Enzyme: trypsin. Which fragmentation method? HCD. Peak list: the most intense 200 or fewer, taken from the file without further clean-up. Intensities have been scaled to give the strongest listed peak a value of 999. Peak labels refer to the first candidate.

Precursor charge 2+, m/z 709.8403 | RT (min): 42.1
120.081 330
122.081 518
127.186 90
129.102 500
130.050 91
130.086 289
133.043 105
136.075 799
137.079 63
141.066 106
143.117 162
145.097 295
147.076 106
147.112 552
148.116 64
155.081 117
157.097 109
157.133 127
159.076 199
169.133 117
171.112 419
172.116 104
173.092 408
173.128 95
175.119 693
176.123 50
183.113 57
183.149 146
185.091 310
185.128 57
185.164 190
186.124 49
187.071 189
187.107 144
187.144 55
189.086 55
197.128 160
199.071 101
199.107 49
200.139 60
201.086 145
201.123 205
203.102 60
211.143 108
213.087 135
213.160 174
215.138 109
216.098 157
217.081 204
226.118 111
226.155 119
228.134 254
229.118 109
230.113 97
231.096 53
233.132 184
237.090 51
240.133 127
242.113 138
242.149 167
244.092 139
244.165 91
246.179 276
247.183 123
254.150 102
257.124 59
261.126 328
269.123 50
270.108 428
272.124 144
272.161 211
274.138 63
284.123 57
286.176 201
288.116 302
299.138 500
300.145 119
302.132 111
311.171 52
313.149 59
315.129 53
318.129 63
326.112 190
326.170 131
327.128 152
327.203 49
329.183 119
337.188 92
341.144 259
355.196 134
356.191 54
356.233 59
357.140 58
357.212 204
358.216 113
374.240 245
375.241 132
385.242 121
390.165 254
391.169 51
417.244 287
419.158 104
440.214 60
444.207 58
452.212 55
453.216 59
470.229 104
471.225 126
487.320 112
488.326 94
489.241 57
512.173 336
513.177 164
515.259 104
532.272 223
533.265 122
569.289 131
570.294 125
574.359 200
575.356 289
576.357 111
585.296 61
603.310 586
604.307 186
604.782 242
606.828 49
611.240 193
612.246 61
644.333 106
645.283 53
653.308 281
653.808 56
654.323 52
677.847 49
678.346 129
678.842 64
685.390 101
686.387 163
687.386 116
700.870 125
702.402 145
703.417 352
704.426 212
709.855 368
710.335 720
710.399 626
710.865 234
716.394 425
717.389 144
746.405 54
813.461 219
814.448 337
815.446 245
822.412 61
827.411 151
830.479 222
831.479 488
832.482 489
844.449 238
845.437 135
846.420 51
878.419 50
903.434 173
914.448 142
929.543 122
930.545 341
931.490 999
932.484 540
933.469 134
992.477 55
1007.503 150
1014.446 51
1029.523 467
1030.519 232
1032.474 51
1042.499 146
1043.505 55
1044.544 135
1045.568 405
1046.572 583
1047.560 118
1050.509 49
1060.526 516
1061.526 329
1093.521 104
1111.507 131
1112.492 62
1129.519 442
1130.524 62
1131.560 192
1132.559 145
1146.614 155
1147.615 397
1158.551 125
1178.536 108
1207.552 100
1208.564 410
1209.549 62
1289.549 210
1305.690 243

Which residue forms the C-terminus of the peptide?
The residue is arginine (R).

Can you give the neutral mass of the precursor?
1417.666 Da; that is (m/z − 1.00728) times 2.

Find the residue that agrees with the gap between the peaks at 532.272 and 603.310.
The separation is 71.038, consistent with alanine (A) at residue mass 71.037.

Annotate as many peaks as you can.
175.12 (y1 +R), 417.24 (y3 +LE), 532.27 (y4 +D), 603.31 (y5 +A), 716.39 (y6 +I), 844.45 (y7 +Q), 931.49 (y8 +S), 1060.53 (y9 +E), 1131.56 (y10 +A), 187.07 (b2 +AD), 288.12 (b3 +T), 585.30 (y5-H2O), 914.45 (y8-NH3), 270.11 (b3-H2O), 341.14 (b4-H2O), 159.08 (a2), 284.12 (internal TAE-H2O), 302.13 (internal TAE), 311.17 (internal SQI-H2O), 329.18 (internal SQI), 176.12 (y1 isotope), 1061.53 (y9 isotope), 1132.56 (y10 isotope)

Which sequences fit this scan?
#1 ADTAESQIADLER (99%)
Looks chimeric with: LGTTDVQQSIQVK (2+, m/z 708.89): 147.11 (y1), 171.11 (b2), 246.18 (y2), 272.16 (b3), 374.24 (y3), 574.36 (y5), 929.54 (y8)